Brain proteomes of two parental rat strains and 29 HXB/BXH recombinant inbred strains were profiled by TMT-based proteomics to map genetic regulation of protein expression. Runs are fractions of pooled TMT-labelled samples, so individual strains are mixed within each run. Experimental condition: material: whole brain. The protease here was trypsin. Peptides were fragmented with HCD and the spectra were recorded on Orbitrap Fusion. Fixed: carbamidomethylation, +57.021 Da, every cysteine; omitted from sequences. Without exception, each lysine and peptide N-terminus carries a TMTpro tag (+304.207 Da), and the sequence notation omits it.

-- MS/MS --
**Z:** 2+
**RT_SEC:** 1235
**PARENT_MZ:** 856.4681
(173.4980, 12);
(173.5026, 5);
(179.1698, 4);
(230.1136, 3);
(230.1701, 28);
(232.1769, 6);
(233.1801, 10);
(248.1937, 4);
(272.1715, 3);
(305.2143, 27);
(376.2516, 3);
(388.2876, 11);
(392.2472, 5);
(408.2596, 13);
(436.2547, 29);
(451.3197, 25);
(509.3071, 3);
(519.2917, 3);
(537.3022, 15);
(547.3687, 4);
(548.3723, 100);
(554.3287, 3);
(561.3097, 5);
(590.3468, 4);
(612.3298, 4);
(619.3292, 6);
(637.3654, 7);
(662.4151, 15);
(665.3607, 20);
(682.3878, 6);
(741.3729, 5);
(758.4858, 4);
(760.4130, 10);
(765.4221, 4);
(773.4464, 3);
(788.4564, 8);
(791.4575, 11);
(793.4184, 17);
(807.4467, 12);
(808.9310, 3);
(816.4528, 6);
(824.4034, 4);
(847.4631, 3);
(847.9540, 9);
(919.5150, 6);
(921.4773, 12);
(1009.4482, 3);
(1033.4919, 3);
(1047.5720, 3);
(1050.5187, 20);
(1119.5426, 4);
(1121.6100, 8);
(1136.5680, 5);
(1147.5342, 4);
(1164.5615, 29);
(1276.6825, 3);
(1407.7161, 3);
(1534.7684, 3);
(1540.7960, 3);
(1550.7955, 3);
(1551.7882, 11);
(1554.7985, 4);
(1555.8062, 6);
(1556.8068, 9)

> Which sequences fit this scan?
MTQQQENPK, 99%

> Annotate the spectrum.
230.1136 -> int(TQ), 305.2143 -> tag ion, 408.2596 -> a1, 436.2547 -> b1, 451.3197 -> y1, 509.3071 -> a2, 519.2917 -> b2-H2O, 537.3022 -> b2, 548.3723 -> y2, 637.3654 -> a3, 662.4151 -> y3, 665.3607 -> b3, 765.4221 -> a4, 773.4464 -> y4-H2O, 791.4575 -> y4, 793.4184 -> b4, 847.4631 -> p-H2O^2, 847.9540 -> p-NH3^2, 919.5150 -> y5, 921.4773 -> b5, 1033.4919 -> b6-NH3, 1047.5720 -> y6, 1050.5187 -> b6, 1136.5680 -> a7, 1147.5342 -> b7-NH3, 1164.5615 -> b7, 1276.6825 -> y8